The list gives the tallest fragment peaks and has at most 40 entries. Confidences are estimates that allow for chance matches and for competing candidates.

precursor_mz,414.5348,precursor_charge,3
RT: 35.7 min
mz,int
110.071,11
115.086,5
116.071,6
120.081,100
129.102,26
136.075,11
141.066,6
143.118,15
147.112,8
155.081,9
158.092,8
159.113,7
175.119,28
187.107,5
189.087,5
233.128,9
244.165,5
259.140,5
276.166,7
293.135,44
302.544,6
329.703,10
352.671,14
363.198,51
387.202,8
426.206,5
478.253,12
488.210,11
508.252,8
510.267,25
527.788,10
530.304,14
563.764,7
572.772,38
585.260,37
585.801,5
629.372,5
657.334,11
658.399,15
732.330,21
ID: PERSDFFSTR (confidence 99%)
PTMs: none | Formula: C54H80N16O18 | Theoretical neutral mass: 1240.5836 Da | Error: -0.9 ppm | Matched intensity: 64% | Bonds covered: 7 of 9 | Neutral mass: 1240.583 Da
Peaks accounted for: 120.081 F immonium, 158.092 y1-NH3, 175.119 y1, 189.087 int(ST), 259.140 y2-NH3, 276.166 y2, 293.135 b5++, 363.198 y3, 488.210 int(ERSD), 508.252 y8++, 510.267 y4, 563.764 y9-H2O++, 572.772 y9++, 585.260 b5, 657.334 y5, 732.330 b6

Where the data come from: Conditions of this sample: organism: Brassica napus; material: rapeseed protein isolate; extract: alkaline extraction, acid precipitation, soluble at pH 7.2, ultrafiltration 3 kDa. For digestion, trypsin was used. Data were collected with HCD fragmentation on Orbitrap Exploris 480.